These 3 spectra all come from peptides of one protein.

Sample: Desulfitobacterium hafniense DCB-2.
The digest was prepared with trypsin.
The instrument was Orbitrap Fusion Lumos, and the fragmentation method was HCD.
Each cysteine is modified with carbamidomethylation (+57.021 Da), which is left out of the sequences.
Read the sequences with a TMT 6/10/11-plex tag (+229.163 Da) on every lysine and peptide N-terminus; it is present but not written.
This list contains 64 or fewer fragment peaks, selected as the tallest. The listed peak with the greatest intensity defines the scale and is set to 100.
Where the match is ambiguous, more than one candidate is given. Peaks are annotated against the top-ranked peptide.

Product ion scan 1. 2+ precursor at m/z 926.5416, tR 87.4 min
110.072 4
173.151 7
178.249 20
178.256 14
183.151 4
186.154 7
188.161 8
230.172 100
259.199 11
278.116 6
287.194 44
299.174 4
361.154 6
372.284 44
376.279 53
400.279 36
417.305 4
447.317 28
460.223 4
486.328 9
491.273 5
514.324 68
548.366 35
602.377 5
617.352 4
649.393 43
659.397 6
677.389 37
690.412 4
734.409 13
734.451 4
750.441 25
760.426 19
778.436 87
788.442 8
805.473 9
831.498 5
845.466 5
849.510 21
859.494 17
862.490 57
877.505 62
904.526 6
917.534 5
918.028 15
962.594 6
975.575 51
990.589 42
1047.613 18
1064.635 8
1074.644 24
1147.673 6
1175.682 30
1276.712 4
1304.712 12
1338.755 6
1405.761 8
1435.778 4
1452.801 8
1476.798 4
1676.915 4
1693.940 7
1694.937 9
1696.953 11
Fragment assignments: tag ion at 230.172 | b5 at 778.436 | b3 at 514.324 | b6 at 877.505 | y6 at 862.490 | y1 at 376.279 | y7 at 975.575 | a2 at 372.284 | b1 at 287.194 | a4 at 649.393 | b7 at 990.589 | b4 at 677.389 | b2 at 400.279 | y3 at 548.366 | b9 at 1175.682 | y2 at 447.317 | a5 at 750.441 | y8 at 1074.644 | a6 at 849.510 | b5-H2O at 760.426 | b8 at 1047.613 | b6-H2O at 859.494 | parent-NH3²⁺ at 918.028 | b10 at 1304.712 | a1 at 259.199 | a3 at 486.328 | y5 at 805.473 | y5-NH3 at 788.442 | b11 at 1405.761 | y11 at 1452.801 | y10 at 1338.755 | y4-H2O at 659.397 | a9 at 1147.673 | internal-NY at 278.116 | a7 at 962.594 | parent-H2O²⁺ at 917.534 | y6-NH3 at 845.466 | a10 at 1276.712 | b12 at 1476.798 | internal-LGQ at 299.174 | y11-NH3 at 1435.778
Best candidate: GINYTVLGQETAK - very high

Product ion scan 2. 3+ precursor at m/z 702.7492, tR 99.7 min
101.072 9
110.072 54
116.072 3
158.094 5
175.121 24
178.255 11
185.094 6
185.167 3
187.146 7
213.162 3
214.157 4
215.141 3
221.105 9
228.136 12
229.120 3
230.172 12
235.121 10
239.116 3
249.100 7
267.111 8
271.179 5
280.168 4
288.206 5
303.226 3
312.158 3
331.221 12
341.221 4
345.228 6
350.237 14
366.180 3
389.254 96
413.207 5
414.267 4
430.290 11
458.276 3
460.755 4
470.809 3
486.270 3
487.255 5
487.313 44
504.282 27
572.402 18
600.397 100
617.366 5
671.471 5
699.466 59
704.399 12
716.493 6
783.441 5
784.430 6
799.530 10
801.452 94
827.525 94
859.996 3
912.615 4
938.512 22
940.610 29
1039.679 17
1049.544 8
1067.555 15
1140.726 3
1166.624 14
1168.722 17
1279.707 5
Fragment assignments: b4 at 600.397 | y3 at 389.254 | b6 at 827.525 | y7 at 801.452 | b5 at 699.466 | imm H at 110.072 | b3 at 487.313 | b7 at 940.610 | y4 at 504.282 | y1 at 175.121 | y8 at 938.512 | a4 at 572.402 | b9 at 1168.722 | b8 at 1039.679 | y9 at 1067.555 | y10 at 1166.624 | tag ion at 230.172 | y6 at 704.399 | internal-VQ at 228.136 | b1 at 331.221 | b2 at 430.290 | internal-HP at 235.121 | a6 at 799.530 | imm Q at 101.072 | internal-EH at 267.111 | y9-H2O at 1049.544 | internal-TI-CO at 187.146 | internal-EH-H2O at 249.100 | y7-NH3 at 784.430 | internal-PS at 185.094 | y4-NH3 at 487.255 | y7-H2O at 783.441 | y11 at 1279.707 | a5 at 671.471 | internal-PSLN(deam) at 413.207 | y2-NH3 at 271.179 | y5 at 617.366 | y2 at 288.206 | y1-NH3 at 158.094 | y8-H2O²⁺ at 460.755 | internal-IVQ at 341.221 | a7 at 912.615 | internal-TI at 215.141 | internal-VE at 229.120 | internal-VEH at 366.180 | internal-IV at 213.162 | internal-IV-CO at 185.167 | y4-H2O at 486.270 | a1 at 303.226 | a9 at 1140.726 | internal-EH-CO at 239.116
Best candidate: TVGIVQIVEHPSLN(deam)TIR - very high

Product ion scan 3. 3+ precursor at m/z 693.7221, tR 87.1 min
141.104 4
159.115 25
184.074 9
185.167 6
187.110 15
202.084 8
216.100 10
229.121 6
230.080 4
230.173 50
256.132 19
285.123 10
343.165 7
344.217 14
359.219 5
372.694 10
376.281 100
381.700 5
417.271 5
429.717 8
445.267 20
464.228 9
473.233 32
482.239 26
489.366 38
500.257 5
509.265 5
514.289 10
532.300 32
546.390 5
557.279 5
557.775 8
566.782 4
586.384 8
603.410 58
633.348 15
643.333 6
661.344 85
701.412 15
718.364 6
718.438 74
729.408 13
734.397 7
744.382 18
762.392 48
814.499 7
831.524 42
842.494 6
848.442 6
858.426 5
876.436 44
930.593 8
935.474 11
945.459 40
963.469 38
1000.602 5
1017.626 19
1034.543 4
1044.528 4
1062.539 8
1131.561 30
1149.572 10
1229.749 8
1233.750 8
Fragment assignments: y1 at 376.281 | b4 at 661.344 | y4 at 718.438 | y3 at 603.410 | tag ion at 230.173 | b5 at 762.392 | b6 at 876.436 | y5 at 831.524 | b7-H2O at 945.459 | b7 at 963.469 | y2 at 489.366 | b3 at 532.300 | b9-H2O at 1131.561 | internal-SV-CO at 159.115 | b2 at 445.267 | y7 at 1017.626 | b5-H2O at 744.382 | y4-NH3 at 701.412 | a4 at 633.348 | internal-SV at 187.110 | b1 at 344.217 | a7 at 935.474 | b9 at 1149.572 | b3-H2O at 514.289 | internal-TN at 216.100 | internal-NS-H2O at 184.074 | y6 at 930.593 | b8 at 1062.539 | internal-NS at 202.084 | y3-NH3 at 586.384 | y5-NH3 at 814.499 | internal-IDN at 343.165 | a5 at 734.397 | b4-H2O at 643.333 | internal-ID at 229.121 | a6 at 848.442 | b6-H2O at 858.426 | a2 at 417.271 | y7-NH3 at 1000.602 | b8-H2O at 1044.528 | internal-DN at 230.080 | a8 at 1034.543
Best candidate: NTSETNSVSVIDNLK - very high

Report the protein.
ABC transporter substrate-binding protein (Dhaf_4553, B8FWQ6).

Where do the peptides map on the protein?
TVGIVQIVEHPSLNTIR (35-51), NTSETNSVSVIDNLK (173-187), GINYTVLGQETAK (265-277).

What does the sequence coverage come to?
Residues covered: 45; residues in the protein: 329; coverage: 14%.